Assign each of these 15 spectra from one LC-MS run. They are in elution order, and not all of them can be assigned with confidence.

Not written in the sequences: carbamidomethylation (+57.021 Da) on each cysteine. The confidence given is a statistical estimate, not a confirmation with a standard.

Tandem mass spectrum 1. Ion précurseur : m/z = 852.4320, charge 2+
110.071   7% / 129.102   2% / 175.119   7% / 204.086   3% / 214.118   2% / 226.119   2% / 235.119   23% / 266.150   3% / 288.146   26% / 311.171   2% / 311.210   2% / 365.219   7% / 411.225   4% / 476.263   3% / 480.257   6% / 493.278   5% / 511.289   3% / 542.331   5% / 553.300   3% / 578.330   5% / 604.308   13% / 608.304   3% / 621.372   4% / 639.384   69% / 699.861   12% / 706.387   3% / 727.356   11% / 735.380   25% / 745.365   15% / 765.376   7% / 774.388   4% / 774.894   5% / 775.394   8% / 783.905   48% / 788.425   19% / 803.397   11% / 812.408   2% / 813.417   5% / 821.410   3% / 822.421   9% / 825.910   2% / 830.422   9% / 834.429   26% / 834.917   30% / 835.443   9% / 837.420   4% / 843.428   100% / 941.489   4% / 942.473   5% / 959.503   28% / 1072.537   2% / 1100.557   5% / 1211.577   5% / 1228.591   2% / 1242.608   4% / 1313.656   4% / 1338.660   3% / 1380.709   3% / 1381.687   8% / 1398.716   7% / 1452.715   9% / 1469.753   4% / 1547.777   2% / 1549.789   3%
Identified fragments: 175.119 (y1 +R); 604.308 (y6); 959.503 (y9 +AQR); 480.257 (y9^2); 1228.591 (y12 +GPD); 1398.716 (y14 +GL); 699.861 (y14^2); 1469.753 (y15 +A); 735.380 (y15^2); 783.905 (y16^2 +P); 235.119 (b2 +HP); 476.263 (b5 +AGL); 745.365 (b8 +GPD); 1100.557 (b11 +AQR); 765.376 (b16^2); 941.489 (y9-H2O); 942.473 (y9-NH3); 1211.577 (y12-NH3); 1380.709 (y14-H2O); 1381.687 (y14-NH3); 1452.715 (y15-NH3); 1549.789 (y16-NH3); 774.894 (y16-H2O^2); 775.394 (y16-NH3^2); 288.146 (b3-H2O); 727.356 (b8-H2O); 843.428 (precursor-H2O^2); 226.119 (internal PAG); 493.278 (internal PAGLGP); 110.071 (immonium H)
First choice: HPAGLGPDAQRPGSTSR (prob. 90%)
Chemical formula: C70H114N26O24
Mass error: -0.3 ppm
Backbone bonds with an ion: 7 of 16

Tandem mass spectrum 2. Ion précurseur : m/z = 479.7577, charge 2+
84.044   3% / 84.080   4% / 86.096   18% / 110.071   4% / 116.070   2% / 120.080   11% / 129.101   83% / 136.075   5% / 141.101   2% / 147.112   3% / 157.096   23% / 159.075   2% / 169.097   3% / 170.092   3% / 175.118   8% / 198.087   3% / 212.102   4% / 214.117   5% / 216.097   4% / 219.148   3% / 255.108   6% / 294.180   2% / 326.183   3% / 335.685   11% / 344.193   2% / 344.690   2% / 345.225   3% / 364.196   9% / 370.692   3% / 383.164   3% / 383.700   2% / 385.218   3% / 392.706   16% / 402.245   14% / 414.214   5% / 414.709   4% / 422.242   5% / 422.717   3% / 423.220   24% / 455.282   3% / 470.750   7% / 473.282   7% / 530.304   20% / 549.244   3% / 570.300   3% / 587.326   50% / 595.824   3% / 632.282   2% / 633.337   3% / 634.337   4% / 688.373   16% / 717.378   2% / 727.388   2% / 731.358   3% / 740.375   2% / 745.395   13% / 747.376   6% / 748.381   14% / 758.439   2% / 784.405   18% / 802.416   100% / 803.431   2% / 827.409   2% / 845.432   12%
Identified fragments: 175.118 (y1 +R); 345.225 (y3 +GL); 402.245 (y4 +G); 473.282 (y5 +A); 530.304 (y6 +G); 587.326 (y7 +G); 688.373 (y8 +T); 344.690 (y8^2); 745.395 (y9 +G); 802.416 (y10 +G); 157.096 (b2 +GV); 214.117 (b3 +G); 385.218 (y4-NH3); 570.300 (y7-NH3); 335.685 (y8-H2O^2); 727.388 (y9-H2O); 364.196 (y9-H2O^2); 392.706 (y10-H2O^2); 129.101 (a2); 470.750 (precursor-H2O^2); 159.075 (internal GT); 198.087 (internal GGT-H2O); 216.097 (internal GGT); 86.096 (immonium L/I)
First choice: GVGGTGGAGGLR (prob. 99%)
Chemical formula: C38H67N15O14
Mass error: +1.7 ppm
Backbone bonds with an ion: 9 of 11

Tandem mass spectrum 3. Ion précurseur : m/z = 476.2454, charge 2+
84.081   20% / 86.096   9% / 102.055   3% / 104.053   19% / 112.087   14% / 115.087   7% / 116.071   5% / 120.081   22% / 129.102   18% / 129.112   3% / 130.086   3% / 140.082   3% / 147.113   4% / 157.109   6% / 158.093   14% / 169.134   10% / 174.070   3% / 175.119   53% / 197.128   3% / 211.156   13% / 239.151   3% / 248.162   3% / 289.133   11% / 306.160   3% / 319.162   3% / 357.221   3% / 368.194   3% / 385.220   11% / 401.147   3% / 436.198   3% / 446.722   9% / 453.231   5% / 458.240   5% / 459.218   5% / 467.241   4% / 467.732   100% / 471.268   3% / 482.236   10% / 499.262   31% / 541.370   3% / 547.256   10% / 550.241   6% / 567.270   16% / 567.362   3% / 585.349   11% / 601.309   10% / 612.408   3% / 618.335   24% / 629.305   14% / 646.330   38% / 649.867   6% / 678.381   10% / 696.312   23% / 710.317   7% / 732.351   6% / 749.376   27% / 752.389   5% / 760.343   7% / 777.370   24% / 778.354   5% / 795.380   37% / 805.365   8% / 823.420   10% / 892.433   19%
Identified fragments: 175.119 (y1 +R); 306.160 (y2 +M); 453.231 (y3 +F); 567.270 (y4 +N); 696.312 (y5 +E); 795.380 (y6 +V); 385.220 (b3 +RVE); 499.262 (b4 +N); 646.330 (b5 +F); 777.370 (b6 +M); 157.109 (y1-H2O); 158.093 (y1-NH3); 289.133 (y2-NH3); 436.198 (y3-NH3); 550.241 (y4-NH3); 778.354 (y6-NH3); 239.151 (b2-NH3); 368.194 (b3-NH3); 482.236 (b4-NH3); 629.305 (b5-NH3); 760.343 (b6-NH3); 129.112 (a1); 357.221 (a3); 471.268 (a4); 618.335 (a5); 749.376 (a6); 467.241 (precursor-H2O^2); 467.732 (precursor-NH3^2); 102.055 (immonium E); 104.053 (immonium M); 112.087 (immonium R-NH3); 120.081 (immonium F)
First choice: RVENFMR (prob. 99%)
Chemical formula: C40H66N14O11S
Mass error: +0.7 ppm
Backbone bonds with an ion: 6 of 6

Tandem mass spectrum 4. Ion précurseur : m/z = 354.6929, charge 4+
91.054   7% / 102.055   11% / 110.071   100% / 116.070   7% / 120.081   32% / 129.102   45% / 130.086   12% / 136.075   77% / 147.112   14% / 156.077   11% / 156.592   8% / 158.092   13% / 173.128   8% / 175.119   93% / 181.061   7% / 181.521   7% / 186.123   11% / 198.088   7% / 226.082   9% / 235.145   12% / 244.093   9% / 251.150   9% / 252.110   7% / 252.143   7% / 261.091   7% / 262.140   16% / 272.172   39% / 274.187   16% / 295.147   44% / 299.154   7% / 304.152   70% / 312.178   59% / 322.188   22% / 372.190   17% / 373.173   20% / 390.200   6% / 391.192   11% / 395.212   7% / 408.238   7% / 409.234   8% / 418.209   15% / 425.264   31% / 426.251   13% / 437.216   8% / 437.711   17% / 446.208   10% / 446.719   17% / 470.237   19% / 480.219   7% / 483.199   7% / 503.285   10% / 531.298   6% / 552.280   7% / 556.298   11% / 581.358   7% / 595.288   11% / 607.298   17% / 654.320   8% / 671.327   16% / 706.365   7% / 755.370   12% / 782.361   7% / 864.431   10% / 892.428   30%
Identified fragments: 175.119 (y1 +R); 312.178 (y2 +H); 156.592 (y2^2); 425.264 (y3 +I); 581.358 (y5 +GV); 395.212 (b3 +HTR); 607.298 (b5 +PD); 304.152 (b5^2); 706.365 (b6 +V); 418.209 (b7^2 +E); 892.428 (b8 +G); 446.719 (b8^2); 158.092 (y1-NH3); 295.147 (y2-NH3); 408.238 (y3-NH3); 437.711 (b8-H2O^2); 864.431 (a8); 251.150 (internal IH); 470.237 (internal TRPD); 102.055 (immonium E); 110.071 (immonium H)
First choice: HTRPDVEGVIHR (prob. 99%)
Chemical formula: C60H98N22O18
Mass error: -0.3 ppm
Backbone bonds with an ion: 8 of 11

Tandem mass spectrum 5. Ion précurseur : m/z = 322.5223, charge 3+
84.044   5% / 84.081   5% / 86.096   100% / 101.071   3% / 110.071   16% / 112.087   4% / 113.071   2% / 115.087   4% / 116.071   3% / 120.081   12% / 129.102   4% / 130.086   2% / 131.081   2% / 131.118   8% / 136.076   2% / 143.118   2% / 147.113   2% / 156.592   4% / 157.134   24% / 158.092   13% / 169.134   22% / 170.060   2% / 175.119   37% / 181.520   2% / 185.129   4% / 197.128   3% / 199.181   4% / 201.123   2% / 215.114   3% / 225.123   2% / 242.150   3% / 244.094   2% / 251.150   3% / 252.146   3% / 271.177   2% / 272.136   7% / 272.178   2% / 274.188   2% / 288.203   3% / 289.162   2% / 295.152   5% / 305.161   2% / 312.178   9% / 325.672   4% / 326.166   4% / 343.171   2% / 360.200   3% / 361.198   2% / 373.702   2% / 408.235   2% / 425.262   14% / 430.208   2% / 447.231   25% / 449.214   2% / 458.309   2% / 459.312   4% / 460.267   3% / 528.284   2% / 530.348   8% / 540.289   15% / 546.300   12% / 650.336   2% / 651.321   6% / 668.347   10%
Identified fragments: 175.119 (y1 +R); 312.178 (y2 +H); 156.592 (y2^2); 425.262 (y3 +L); 540.289 (y4 +D); 668.347 (y5 +Q); 185.129 (b2 +AL); 158.092 (y1-NH3); 295.152 (y2-NH3); 408.235 (y3-NH3); 650.336 (y5-H2O); 651.321 (y5-NH3); 325.672 (y5-H2O^2); 326.166 (y5-NH3^2); 157.134 (a2); 242.150 (internal LQ); 244.094 (internal QD); 251.150 (internal LH); 84.044 (immonium Q-NH3); 86.096 (immonium L/I); 101.071 (immonium Q); 110.071 (immonium H); 112.087 (immonium R-NH3)
First choice: ALLQDLHR (prob. 99%)
Chemical formula: C42H72N14O12
Mass error: -0.4 ppm
Backbone bonds with an ion: 6 of 7

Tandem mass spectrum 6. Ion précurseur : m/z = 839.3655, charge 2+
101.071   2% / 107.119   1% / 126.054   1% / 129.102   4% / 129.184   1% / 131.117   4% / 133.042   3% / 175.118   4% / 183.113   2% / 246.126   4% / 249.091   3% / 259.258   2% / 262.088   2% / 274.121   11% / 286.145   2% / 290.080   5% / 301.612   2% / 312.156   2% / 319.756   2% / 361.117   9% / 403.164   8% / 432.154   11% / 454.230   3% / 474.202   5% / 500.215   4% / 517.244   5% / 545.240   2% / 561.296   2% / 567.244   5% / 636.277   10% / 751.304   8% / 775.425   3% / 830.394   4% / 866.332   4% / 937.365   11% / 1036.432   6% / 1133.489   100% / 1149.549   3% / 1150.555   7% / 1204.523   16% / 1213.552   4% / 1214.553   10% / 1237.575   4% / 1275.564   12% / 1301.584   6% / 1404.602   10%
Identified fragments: 175.118 (y1 +R); 636.277 (y5); 751.304 (y6 +D); 866.332 (y7 +D); 937.365 (y8 +A); 1036.432 (y9 +V); 1133.489 (y10 +P); 567.244 (y10^2); 1204.523 (y11 +A); 1275.564 (y12 +A); 1404.602 (y13 +E); 274.121 (b2 +LC); 403.164 (b3 +E); 474.202 (b4 +A); 545.240 (b5 +A); 246.126 (a2); 517.244 (a5); 290.080 (internal CE); 361.117 (internal CEA); 432.154 (internal CEAA); 133.042 (immonium C(cam))
First choice: LCEAAPVADDTACER (prob. 99%)
Chemical formula: C66H108N20O27S2
Mass error: +1.8 ppm
Backbone bonds with an ion: 10 of 14

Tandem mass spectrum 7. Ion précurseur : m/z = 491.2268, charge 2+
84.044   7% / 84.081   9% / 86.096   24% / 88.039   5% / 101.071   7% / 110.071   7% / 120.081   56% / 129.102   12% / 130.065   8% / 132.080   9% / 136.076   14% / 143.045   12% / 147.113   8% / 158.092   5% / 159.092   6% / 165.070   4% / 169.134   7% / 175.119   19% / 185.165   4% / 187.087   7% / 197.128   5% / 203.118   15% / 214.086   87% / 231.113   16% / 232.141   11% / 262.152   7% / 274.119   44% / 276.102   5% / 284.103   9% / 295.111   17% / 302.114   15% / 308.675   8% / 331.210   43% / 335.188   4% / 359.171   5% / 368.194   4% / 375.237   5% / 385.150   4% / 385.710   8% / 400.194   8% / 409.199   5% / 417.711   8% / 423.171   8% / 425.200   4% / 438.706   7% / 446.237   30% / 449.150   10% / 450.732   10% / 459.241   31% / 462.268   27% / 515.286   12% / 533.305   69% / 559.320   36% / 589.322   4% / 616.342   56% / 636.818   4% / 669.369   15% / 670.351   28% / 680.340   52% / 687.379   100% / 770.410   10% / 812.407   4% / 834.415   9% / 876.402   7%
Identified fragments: 175.119 (y1 +R); 262.152 (y2 +S); 375.237 (y3 +L); 462.268 (y4 +S); 533.305 (y5 +A); 680.340 (y6 +M[Oxidation]); 302.114 (b2 +DW); 449.150 (b3 +M[Oxidation]); 158.092 (y1-NH3); 616.342 (y6-CH4SO); 425.200 (y7-NH3^2); 284.103 (b2-H2O); 385.150 (b3-CH4SO); 88.039 (a1); 274.119 (a2); 86.096 (immonium L/I); 159.092 (immonium W)
First choice: DWM[Oxidation]ASLSR (prob. 99%)
Chemical formula: C41H64N12O14S
Mass error: +0.5 ppm
Backbone bonds with an ion: 6 of 7
Further peaks fit a co-eluting peptide: FM[Oxidation]QLDVGR, 2+, precursor 491.24. Ions: 232.141 (y2); 295.111 (b2); 331.210 (y3); 423.171 (b3); 446.237 (y4); 559.320 (y5); 687.379 (y6); 834.415 (y7)

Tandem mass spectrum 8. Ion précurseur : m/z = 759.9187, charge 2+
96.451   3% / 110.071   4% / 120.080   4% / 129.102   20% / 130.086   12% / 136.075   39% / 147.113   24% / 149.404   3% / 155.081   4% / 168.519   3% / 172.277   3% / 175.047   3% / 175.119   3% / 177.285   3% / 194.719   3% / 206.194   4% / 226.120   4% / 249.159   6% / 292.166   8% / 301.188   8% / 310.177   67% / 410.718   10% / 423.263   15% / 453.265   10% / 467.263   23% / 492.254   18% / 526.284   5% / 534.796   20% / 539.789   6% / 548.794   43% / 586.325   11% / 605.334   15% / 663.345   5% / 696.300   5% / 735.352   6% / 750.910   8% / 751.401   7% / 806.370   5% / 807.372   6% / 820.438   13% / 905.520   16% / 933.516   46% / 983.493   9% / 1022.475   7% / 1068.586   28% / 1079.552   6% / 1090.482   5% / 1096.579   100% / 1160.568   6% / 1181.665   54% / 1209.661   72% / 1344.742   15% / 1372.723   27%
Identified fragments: 147.113 (y1 +K); 310.177 (y2 +Y); 423.263 (y3 +I); 586.325 (y4 +Y); 820.438 (b7); 410.718 (b7^2); 933.516 (b8 +L); 467.263 (b8^2); 1096.579 (b9 +Y); 548.794 (b9^2); 1209.661 (b10 +I); 605.334 (b10^2); 1372.723 (b11 +Y); 129.102 (y1-H2O); 130.086 (y1-NH3); 292.166 (y2-H2O); 1079.552 (b9-NH3); 539.789 (b9-H2O^2); 905.520 (a8); 1068.586 (a9); 1181.665 (a10); 1344.742 (a11); 750.910 (precursor-H2O^2); 751.401 (precursor-NH3^2); 120.080 (immonium F); 136.075 (immonium Y)
First choice: KRTESFALYIYK (prob. 90%)
Chemical formula: C72H111N17O19
Mass error: -0.9 ppm
Backbone bonds with an ion: 5 of 11

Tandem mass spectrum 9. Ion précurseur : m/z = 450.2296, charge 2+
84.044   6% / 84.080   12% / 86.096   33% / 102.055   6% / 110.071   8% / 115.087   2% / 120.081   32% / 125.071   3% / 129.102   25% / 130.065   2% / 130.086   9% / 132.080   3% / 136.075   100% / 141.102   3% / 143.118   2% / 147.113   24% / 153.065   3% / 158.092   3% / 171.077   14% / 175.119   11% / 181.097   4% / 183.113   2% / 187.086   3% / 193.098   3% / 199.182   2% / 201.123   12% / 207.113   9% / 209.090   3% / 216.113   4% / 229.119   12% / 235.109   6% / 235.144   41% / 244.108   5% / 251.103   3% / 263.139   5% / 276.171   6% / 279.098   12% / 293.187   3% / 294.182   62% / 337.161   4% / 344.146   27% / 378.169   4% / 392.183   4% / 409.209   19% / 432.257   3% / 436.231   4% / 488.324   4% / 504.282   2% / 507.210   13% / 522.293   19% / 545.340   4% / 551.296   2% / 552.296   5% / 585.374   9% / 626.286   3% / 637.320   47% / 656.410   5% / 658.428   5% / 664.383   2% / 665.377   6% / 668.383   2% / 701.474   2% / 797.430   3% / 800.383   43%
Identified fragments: 147.113 (y1 +K); 294.182 (y2 +F); 409.209 (y3 +D); 522.293 (y4 +L); 637.320 (y5 +D); 800.383 (y6 +Y); 263.139 (b2 +VY); 378.169 (b3 +D); 129.102 (y1-H2O); 130.086 (y1-NH3); 276.171 (y2-H2O); 392.183 (y3-NH3); 504.282 (y4-H2O); 235.144 (a2); 201.123 (internal DL-CO); 229.119 (internal DL); 251.103 (internal YD-CO); 279.098 (internal YD); 344.146 (internal DLD); 507.210 (internal YDLD); 84.080 (immonium K-NH3); 86.096 (immonium L/I); 120.081 (immonium F); 136.075 (immonium Y)
First choice: VYDLDFK (prob. 99%)
Chemical formula: C43H62N8O13
Mass error: +1.1 ppm
Backbone bonds with an ion: 6 of 6

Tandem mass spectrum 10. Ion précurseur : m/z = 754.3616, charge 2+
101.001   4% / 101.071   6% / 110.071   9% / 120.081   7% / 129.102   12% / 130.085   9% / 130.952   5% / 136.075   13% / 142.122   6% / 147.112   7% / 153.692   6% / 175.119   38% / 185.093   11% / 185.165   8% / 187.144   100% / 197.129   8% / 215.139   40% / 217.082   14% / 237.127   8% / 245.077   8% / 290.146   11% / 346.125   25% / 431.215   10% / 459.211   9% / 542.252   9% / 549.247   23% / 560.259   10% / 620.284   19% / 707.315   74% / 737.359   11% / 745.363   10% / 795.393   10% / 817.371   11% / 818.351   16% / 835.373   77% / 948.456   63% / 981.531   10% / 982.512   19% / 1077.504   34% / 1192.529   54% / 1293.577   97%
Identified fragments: 175.119 (y1 +R); 290.146 (y2 +D); 549.247 (y4 +CV); 620.284 (y5 +A); 707.315 (y6 +S); 835.373 (y7 +Q); 948.456 (y8 +L); 1077.504 (y9 +E); 1192.529 (y10 +D); 1293.577 (y11 +T); 215.139 (b2 +TL); 431.215 (b4 +TD); 560.259 (b5 +E); 817.371 (y7-H2O); 818.351 (y7-NH3); 197.129 (b2-H2O); 542.252 (b5-H2O); 187.144 (a2); 217.082 (internal TD); 245.077 (internal DE); 346.125 (internal TDE); 459.211 (internal LTDE); 101.071 (immonium Q)
First choice: TLTDELQSACVDR (prob. 90%)
Chemical formula: C60H102N18O25S
Mass error: +6.8 ppm
Backbone bonds with an ion: 10 of 12

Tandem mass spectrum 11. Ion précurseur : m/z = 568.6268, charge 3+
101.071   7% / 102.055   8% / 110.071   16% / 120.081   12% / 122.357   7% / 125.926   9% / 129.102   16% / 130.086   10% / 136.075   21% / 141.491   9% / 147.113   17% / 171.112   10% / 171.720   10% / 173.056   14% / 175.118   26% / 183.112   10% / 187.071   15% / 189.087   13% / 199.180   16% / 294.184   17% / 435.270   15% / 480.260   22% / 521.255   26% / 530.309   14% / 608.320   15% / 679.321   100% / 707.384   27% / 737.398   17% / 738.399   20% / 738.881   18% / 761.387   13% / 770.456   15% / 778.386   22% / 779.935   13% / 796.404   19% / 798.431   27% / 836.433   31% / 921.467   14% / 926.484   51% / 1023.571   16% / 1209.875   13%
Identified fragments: 175.118 (y1 +R); 521.255 (y4 +SVC); 679.321 (y6 +GT); 778.386 (y7 +V); 738.881 (y12^2); 798.431 (b6); 926.484 (b7 +Q); 101.071 (immonium Q)
First choice: LNLRWDQVGTSVCR (prob. 90%)
Chemical formula: C72H118N24O22S
Mass error: +0.7 ppm
Backbone bonds with an ion: 6 of 13

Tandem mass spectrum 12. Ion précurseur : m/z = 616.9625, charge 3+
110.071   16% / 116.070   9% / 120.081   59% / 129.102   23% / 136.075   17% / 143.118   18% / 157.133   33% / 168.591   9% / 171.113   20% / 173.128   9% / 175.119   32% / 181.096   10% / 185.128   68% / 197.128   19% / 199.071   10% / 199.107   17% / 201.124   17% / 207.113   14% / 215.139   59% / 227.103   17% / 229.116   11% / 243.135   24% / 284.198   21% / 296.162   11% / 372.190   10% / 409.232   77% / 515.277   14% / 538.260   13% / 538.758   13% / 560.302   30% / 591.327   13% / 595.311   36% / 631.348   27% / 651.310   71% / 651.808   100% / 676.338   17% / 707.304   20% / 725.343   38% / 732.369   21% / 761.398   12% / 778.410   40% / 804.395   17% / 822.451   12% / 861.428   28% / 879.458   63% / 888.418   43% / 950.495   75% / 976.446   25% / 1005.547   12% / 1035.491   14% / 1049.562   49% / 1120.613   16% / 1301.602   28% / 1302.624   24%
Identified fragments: 175.119 (y1 +R); 409.232 (y3 +PH); 595.311 (y4 +W); 732.369 (y5 +H); 861.428 (y6 +E); 976.446 (y7 +D); 538.260 (y8^2 +V); 1301.602 (y10 +PE); 651.310 (y10^2); 243.135 (b2 +EL); 296.162 (b3-H2O); 215.139 (a2); 707.304 (internal PEVDEH); 110.071 (immonium H); 120.081 (immonium F); 538.758 (y8^2 isotope); 651.808 (y10^2 isotope)
First choice: ELASFPEVDEHWPHR (prob. 99%)
Chemical formula: C84H117N23O25
Mass error: +3.6 ppm
Backbone bonds with an ion: 9 of 14

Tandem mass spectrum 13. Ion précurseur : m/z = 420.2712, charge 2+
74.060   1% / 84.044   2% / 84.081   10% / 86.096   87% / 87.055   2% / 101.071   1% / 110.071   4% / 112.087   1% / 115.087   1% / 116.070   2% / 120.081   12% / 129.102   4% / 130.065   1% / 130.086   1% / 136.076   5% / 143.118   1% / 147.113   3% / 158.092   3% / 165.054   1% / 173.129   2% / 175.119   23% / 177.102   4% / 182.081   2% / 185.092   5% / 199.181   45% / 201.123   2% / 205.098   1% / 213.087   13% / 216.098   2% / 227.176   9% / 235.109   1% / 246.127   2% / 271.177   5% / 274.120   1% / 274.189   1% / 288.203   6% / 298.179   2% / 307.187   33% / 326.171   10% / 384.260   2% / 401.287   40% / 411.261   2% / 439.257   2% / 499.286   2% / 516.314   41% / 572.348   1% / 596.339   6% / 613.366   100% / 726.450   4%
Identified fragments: 175.119 (y1 +R); 288.203 (y2 +L); 401.287 (y3 +I); 516.314 (y4 +D); 613.366 (y5 +P); 307.187 (y5^2); 726.450 (y6 +L); 227.176 (b2 +IL); 439.257 (b4 +PD); 158.092 (y1-NH3); 271.177 (y2-NH3); 384.260 (y3-NH3); 499.286 (y4-NH3); 596.339 (y5-NH3); 298.179 (y5-H2O^2); 199.181 (a2); 411.261 (a4); 185.092 (internal PD-CO); 213.087 (internal PD); 326.171 (internal LPD); 86.096 (immonium L/I); 112.087 (immonium R-NH3)
First choice: ILPDILR (prob. 65%); else LLPDLLR (prob. 35%)

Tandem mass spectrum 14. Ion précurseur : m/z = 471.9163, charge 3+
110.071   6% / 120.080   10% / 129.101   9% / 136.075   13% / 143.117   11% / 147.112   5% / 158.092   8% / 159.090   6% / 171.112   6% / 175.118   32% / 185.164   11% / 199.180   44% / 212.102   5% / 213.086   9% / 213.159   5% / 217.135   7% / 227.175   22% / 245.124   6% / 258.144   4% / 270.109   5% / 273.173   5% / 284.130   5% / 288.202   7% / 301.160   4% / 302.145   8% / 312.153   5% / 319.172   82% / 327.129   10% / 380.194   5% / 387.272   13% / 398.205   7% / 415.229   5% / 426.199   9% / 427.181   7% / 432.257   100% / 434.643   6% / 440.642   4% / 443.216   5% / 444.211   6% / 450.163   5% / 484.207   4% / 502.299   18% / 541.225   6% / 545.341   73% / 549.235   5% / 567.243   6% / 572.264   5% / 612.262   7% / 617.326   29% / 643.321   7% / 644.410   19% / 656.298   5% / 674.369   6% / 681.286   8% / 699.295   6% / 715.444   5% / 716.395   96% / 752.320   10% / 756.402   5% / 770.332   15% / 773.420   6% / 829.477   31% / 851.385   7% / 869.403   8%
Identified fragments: 175.118 (y1 +R); 319.172 (y3 +GS); 432.257 (y4 +L); 545.341 (y5 +I); 273.173 (y5^2); 644.410 (y6 +V); 715.444 (y7 +A); 212.102 (b3 +GGP); 327.129 (b4 +D); 426.199 (b5 +V); 541.225 (b6 +D); 612.262 (b7 +A); 699.295 (b8 +S); 770.332 (b9 +A); 869.403 (b10 +V); 158.092 (y1-NH3); 245.124 (y2-NH3); 301.160 (y3-H2O); 302.145 (y3-NH3); 415.229 (y4-NH3); 681.286 (b8-H2O); 752.320 (b9-H2O); 851.385 (b10-H2O); 398.205 (a5); 143.117 (internal AV-CO); 171.112 (internal AV); 185.164 (internal VI-CO); 213.086 (internal PD); 213.159 (internal VI); 258.144 (internal SAV); 270.109 (internal GPD); 312.153 (internal PDV); 427.181 (internal PDVD)
First choice: GGPDVDASAVILGSR (prob. 99%)
Chemical formula: C59H100N18O22
Mass error: +0.8 ppm
Backbone bonds with an ion: 11 of 14
Further peaks fit a co-eluting peptide: ILVDDLVR, 2+, precursor 471.79. Ions: 227.175 (b2); 387.272 (y3); 502.299 (y4); 617.326 (y5); 716.395 (y6); 829.477 (y7)

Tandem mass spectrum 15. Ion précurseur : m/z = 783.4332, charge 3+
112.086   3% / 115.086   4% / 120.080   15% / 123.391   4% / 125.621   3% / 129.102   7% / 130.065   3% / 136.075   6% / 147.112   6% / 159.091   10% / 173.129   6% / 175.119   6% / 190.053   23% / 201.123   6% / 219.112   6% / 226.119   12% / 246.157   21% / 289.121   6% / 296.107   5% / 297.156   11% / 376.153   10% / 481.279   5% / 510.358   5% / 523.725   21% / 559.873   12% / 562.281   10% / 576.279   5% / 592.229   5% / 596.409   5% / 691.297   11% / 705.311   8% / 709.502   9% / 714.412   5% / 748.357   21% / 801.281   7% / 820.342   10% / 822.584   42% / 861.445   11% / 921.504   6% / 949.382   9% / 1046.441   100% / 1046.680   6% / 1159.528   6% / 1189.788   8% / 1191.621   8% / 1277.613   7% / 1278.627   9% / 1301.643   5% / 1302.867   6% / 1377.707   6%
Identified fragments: 175.119 (y1 +R); 246.157 (y2 +A); 576.279 (y6); 691.297 (y7 +D); 820.342 (y8 +E); 949.382 (y9 +E); 1046.441 (y10 +P); 523.725 (y10^2); 1159.528 (y11 +L); 596.409 (b6); 709.502 (b7 +L); 822.584 (b8 +L); 559.873 (b11^2 +PQA); 1189.788 (b12 +A); 1302.867 (b13 +L); 226.119 (internal PQ); 297.156 (internal PQA); 481.279 (internal PQAAL); 112.086 (immonium R-NH3)
First choice: KALLAVLLPQAALPEEDASGDAR (prob. 99%)
Chemical formula: C103H174N28O34
Mass error: +1.3 ppm
Backbone bonds with an ion: 12 of 22

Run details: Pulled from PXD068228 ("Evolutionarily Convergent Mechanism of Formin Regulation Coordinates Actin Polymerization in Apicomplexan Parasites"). Sample from Toxoplasma gondii ME49. Sample details: strain: ME49; extract: in-gel tryptic digest. Enzyme: trypsin. Source instrument: Orbitrap Eclipse.